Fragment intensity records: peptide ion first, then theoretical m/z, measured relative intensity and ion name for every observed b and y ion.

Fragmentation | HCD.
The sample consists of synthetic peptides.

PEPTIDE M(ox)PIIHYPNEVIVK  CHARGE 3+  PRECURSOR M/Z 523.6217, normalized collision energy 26
<pre>
peak 147.113 I=29 (y1)
peak 245.095 I=10 (b2)
peak 246.181 I=19 (y2)
peak 304.665 I=23 (b5 2+)
peak 358.180 I=6 (b3)
peak 359.265 I=23 (y3)
peak 386.197 I=32 (b6 2+)
peak 399.740 I=100 (y7 2+)
peak 458.334 I=13 (y4)
peak 471.264 I=6 (b4)
peak 481.271 I=42 (y8 2+)
peak 549.801 I=23 (y9 2+)
peak 556.266 I=23 (b9 2+)
peak 587.376 I=10 (y5)
peak 605.800 I=23 (b10 2+)
peak 606.343 I=29 (y10 2+)
peak 608.323 I=52 (b5)
peak 662.342 I=13 (b11 2+)
peak 662.885 I=35 (y11 2+)
peak 701.419 I=10 (y6)
peak 711.411 I=87 (y12 2+)
peak 771.386 I=13 (b6)
peak 798.472 I=74 (y7)
peak 961.535 I=10 (y8)
</pre>

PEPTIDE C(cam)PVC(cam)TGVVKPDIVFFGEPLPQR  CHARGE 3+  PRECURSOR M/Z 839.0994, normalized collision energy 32
<pre>
peak 175.119 I=22 (y1)
peak 258.091 I=17 (b2)
peak 305.687 I=4 (y5 2+)
peak 357.159 I=86 (b3)
peak 400.230 I=29 (y3)
peak 513.314 I=5 (y4)
peak 517.190 I=10 (b4)
peak 607.289 I=11 (b11 2+)
peak 610.367 I=100 (y5)
peak 663.831 I=5 (b12 2+)
peak 675.259 I=8 (b6)
peak 713.365 I=15 (b13 2+)
peak 739.410 I=20 (y6)
peak 774.327 I=25 (b7)
peak 796.431 I=85 (y7)
peak 821.951 I=12 (y14 2+)
peak 873.396 I=34 (b8)
peak 943.500 I=80 (y8)
peak 1080.070 I=21 (y19 2+)
peak 1090.568 I=91 (y9)
peak 1129.604 I=10 (y20 2+)
peak 1189.636 I=40 (y10)
peak 1213.570 I=5 (b11)
peak 1302.720 I=11 (y11)
peak 1417.747 I=4 (y12)
peak 1514.800 I=47 (y13)
</pre>

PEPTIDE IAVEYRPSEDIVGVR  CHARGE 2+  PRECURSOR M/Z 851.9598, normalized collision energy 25
<pre>
peak 175.119 I=28 (y1)
peak 185.128 I=7 (b2)
peak 284.197 I=5 (b3)
peak 331.209 I=5 (y3)
peak 413.239 I=5 (b4)
peak 430.277 I=3 (y4)
peak 543.361 I=100 (y5)
peak 576.303 I=2 (b5)
peak 580.783 I=5 (b10 2+)
peak 637.325 I=3 (b11 2+)
peak 645.844 I=94 (y11 2+)
peak 658.388 I=13 (y6)
peak 710.365 I=2 (y12 2+)
peak 715.370 I=9 (b13 2+)
peak 732.404 I=20 (b6)
peak 759.899 I=3 (y13 2+)
peak 795.418 I=3 (y14 2+)
peak 829.457 I=7 (b7)
peak 971.516 I=45 (y9)
peak 1045.531 I=10 (b9)
peak 1160.558 I=74 (b10)
peak 1273.642 I=12 (b11)
peak 1372.711 I=10 (b12)
peak 1429.732 I=7 (b13)
peak 1528.801 I=12 (b14)
</pre>

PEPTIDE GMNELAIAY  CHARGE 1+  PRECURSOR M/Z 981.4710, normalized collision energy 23
<pre>
peak 253.118 I=2 (y2)
peak 303.112 I=3 (b3)
peak 366.202 I=1 (y3)
peak 432.155 I=10 (b4)
peak 437.239 I=3 (y4)
peak 545.239 I=25 (b5)
peak 550.324 I=4 (y5)
peak 616.276 I=100 (b6)
peak 729.360 I=100 (b7)
peak 800.397 I=63 (b8)
</pre>

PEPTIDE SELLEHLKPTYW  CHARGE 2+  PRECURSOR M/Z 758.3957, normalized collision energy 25
<pre>
peak 205.097 I=18 (y1)
peak 217.082 I=33 (b2)
peak 330.166 I=43 (b3)
peak 368.160 I=35 (y2)
peak 443.250 I=15 (b4)
peak 469.208 I=2 (y3)
peak 472.753 I=6 (y7 2+)
peak 524.295 I=1 (b9 2+)
peak 537.274 I=5 (y8 2+)
peak 566.261 I=78 (y4)
peak 572.293 I=10 (b5)
peak 574.819 I=5 (b10 2+)
peak 593.816 I=17 (y9 2+)
peak 650.358 I=37 (y10 2+)
peak 656.351 I=100 (b11 2+)
peak 694.356 I=32 (y5)
peak 709.352 I=28 (b6)
peak 714.880 I=3 (y11 2+)
peak 807.440 I=21 (y6)
peak 822.436 I=46 (b7)
peak 944.499 I=28 (y7)
peak 950.531 I=51 (b8)
peak 1047.583 I=2 (b9)
peak 1073.542 I=21 (y8)
peak 1148.631 I=14 (b10)
peak 1186.625 I=10 (y9)
peak 1299.710 I=4 (y10)
peak 1311.694 I=11 (b11)
</pre>

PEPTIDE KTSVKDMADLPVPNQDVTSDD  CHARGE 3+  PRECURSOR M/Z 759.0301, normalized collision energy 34
<pre>
peak 134.045 I=41 (y1)
peak 230.150 I=10 (b2)
peak 249.072 I=100 (y2)
peak 336.104 I=40 (y3)
peak 416.250 I=14 (b4)
peak 431.229 I=9 (b8 2+)
peak 437.151 I=39 (y4)
peak 488.742 I=24 (b9 2+)
peak 544.345 I=9 (b5)
peak 545.284 I=30 (b10 2+)
peak 593.810 I=68 (b11 2+)
peak 643.345 I=50 (b12 2+)
peak 659.372 I=9 (b6)
peak 691.871 I=2 (b13 2+)
peak 790.413 I=9 (b7)
peak 812.922 I=3 (b15 2+)
peak 861.450 I=19 (b8)
peak 870.435 I=20 (b16 2+)
peak 976.477 I=23 (b9)
peak 990.401 I=44 (y9)
peak 1089.561 I=47 (b10)
peak 1285.682 I=34 (b12)
</pre>

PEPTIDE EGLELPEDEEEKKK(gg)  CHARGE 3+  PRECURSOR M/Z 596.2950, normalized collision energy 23
<pre>
peak 187.071 I=2 (b2)
peak 300.155 I=2 (b3)
peak 429.198 I=1 (b4)
peak 510.254 I=1 (y7 2+)
peak 542.282 I=1 (b5)
peak 574.775 I=1 (y8 2+)
peak 623.302 I=100 (y9 2+)
peak 679.844 I=33 (y10 2+)
peak 744.365 I=18 (y11 2+)
peak 800.907 I=3 (y12 2+)
peak 829.418 I=3 (y13 2+)
</pre>

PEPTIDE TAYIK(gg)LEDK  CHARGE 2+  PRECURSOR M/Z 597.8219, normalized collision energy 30
<pre>
peak 147.113 I=19 (y1)
peak 173.092 I=51 (b2)
peak 262.140 I=24 (y2)
peak 336.155 I=40 (b3)
peak 391.182 I=14 (y3)
peak 430.248 I=10 (y6 2+)
peak 449.239 I=6 (b4)
peak 504.266 I=34 (y4)
peak 511.779 I=52 (y7 2+)
peak 547.298 I=7 (y8 2+)
peak 691.377 I=6 (b5)
peak 746.404 I=100 (y5)
peak 859.488 I=72 (y6)
peak 1022.552 I=88 (y7)
peak 1093.589 I=6 (y8)
</pre>

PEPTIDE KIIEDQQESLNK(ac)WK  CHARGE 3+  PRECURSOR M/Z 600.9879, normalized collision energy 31
<pre>
peak 147.113 I=15 (y1)
peak 242.186 I=11 (b2)
peak 333.192 I=33 (y2)
peak 355.270 I=37 (b3)
peak 364.203 I=7 (b6 2+)
peak 365.716 I=4 (y5 2+)
peak 428.232 I=4 (b7 2+)
peak 484.313 I=22 (b4)
peak 492.753 I=4 (b8 2+)
peak 503.298 I=29 (y3)
peak 536.269 I=1 (b9 2+)
peak 592.812 I=1 (b10 2+)
peak 599.340 I=33 (b5)
peak 617.341 I=82 (y4)
peak 727.398 I=30 (b6)
peak 730.425 I=40 (y5)
peak 734.886 I=4 (b12 2+)
peak 817.457 I=100 (y6)
peak 855.457 I=25 (b7)
peak 946.499 I=49 (y7)
peak 984.500 I=7 (b8)
peak 1071.532 I=6 (b9)
peak 1074.558 I=6 (y8)
peak 1298.659 I=1 (b11)
</pre>

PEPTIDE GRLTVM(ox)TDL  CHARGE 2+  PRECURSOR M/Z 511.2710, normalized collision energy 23
<pre>
peak 132.102 I=31 (y1)
peak 214.130 I=5 (b2)
peak 247.129 I=39 (y2)
peak 327.214 I=5 (b3)
peak 337.686 I=44 (b6 2+)
peak 348.177 I=31 (y3)
peak 388.210 I=13 (b7 2+)
peak 428.262 I=13 (b4)
peak 445.724 I=100 (b8 2+)
peak 495.212 I=18 (y4)
peak 527.330 I=59 (b5)
peak 594.280 I=4 (y5)
peak 674.365 I=97 (b6)
peak 695.328 I=1 (y6)
peak 775.413 I=48 (b7)
peak 808.412 I=2 (y7)
peak 890.440 I=82 (b8)
</pre>

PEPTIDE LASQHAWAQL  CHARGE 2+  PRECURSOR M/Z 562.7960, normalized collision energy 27
<pre>
peak 132.102 I=33 (y1)
peak 185.128 I=39 (b2)
peak 260.160 I=26 (y2)
peak 272.160 I=2 (b3)
peak 331.198 I=12 (y3)
peak 397.701 I=10 (b7 2+)
peak 433.219 I=32 (b8 2+)
peak 497.249 I=43 (b9 2+)
peak 517.277 I=3 (y4)
peak 537.278 I=9 (b5)
peak 608.315 I=32 (b6)
peak 725.373 I=5 (y6)
peak 794.394 I=65 (b7)
peak 865.432 I=100 (b8)
peak 940.464 I=27 (y8)
peak 993.490 I=40 (b9)
peak 1011.501 I=14 (y9)
</pre>

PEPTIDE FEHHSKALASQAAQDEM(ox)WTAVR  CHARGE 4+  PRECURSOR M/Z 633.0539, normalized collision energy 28
<pre>
peak 175.119 I=5 (y1)
peak 274.187 I=3 (y2)
peak 316.679 I=2 (y5 2+)
peak 345.224 I=10 (y3)
peak 390.197 I=4 (y6 2+)
peak 414.177 I=2 (b3)
peak 436.555 I=2 (b12 3+)
peak 446.272 I=24 (y4)
peak 460.234 I=1 (b13 3+)
peak 511.264 I=3 (b9 2+)
peak 541.262 I=4 (b15 3+)
peak 551.236 I=2 (b4)
peak 554.780 I=3 (b10 2+)
peak 618.810 I=9 (b11 2+)
peak 631.316 I=1 (y17 3+)
peak 632.352 I=30 (y5)
peak 633.288 I=100 (b17 3+)
peak 654.328 I=17 (b12 2+)
peak 689.847 I=12 (b13 2+)
peak 753.876 I=8 (b14 2+)
peak 766.363 I=1 (b6)
peak 779.387 I=10 (y6)
peak 811.390 I=17 (b15 2+)
peak 875.911 I=11 (b16 2+)
peak 908.429 I=3 (y7)
peak 949.429 I=7 (b17 2+)
peak 1021.521 I=2 (b9)
peak 1023.456 I=5 (y8)
peak 1151.515 I=2 (y9)
peak 1236.612 I=1 (b11)
</pre>

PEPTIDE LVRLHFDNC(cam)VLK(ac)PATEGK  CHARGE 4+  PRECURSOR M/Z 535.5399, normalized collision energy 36
<pre>
peak 147.113 I=23 (y1)
peak 204.134 I=16 (y2)
peak 258.145 I=11 (y7 3+)
peak 301.661 I=20 (y6 2+)
peak 333.177 I=6 (y3)
peak 369.261 I=4 (b3)
peak 434.225 I=21 (y4)
peak 441.253 I=16 (b7 2+)
peak 482.345 I=4 (b4)
peak 498.275 I=41 (b8 2+)
peak 505.262 I=13 (y5)
peak 578.290 I=91 (b9 2+)
peak 602.314 I=100 (y6)
peak 619.404 I=16 (b5)
peak 627.824 I=19 (b10 2+)
peak 684.366 I=14 (b11 2+)
peak 766.472 I=12 (b6)
peak 772.420 I=12 (y7)
peak 881.499 I=13 (b7)
peak 995.542 I=11 (b8)
</pre>

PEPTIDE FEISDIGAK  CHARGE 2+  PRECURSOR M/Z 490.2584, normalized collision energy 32
<pre>
peak 147.113 I=7 (y1)
peak 218.150 I=7 (y2)
peak 275.171 I=33 (y3)
peak 277.118 I=56 (b2)
peak 388.255 I=40 (y4)
peak 390.202 I=1 (b3)
peak 503.282 I=11 (y5)
peak 590.314 I=56 (y6)
peak 703.398 I=100 (y7)
peak 832.441 I=27 (y8)
</pre>